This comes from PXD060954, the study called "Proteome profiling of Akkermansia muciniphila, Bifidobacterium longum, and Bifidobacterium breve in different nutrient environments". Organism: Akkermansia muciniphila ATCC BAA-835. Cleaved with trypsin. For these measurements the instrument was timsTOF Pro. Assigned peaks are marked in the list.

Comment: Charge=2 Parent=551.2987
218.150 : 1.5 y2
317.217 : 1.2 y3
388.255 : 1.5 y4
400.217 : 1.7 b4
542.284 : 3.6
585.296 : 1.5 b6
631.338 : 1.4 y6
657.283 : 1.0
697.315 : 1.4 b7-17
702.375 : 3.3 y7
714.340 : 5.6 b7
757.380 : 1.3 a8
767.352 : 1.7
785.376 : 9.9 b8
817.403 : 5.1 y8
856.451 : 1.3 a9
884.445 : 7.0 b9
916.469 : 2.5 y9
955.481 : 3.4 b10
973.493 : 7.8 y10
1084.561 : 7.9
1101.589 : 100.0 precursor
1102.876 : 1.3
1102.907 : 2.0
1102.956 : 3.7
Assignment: KGVDANEAVAK (prob. 0.99)
Mods: none
Precursor error: +0.2 ppm
Matched intensity: 88%
Cleavages seen: 10 of 10
Source protein: NIF system FeS cluster assembly NifU N-terminal domain-containing protein (Amuc_1902, B2UNK0)
Residues: 200-210
Taxon: Akkermansia muciniphila
Residues whose order the peaks leave open: none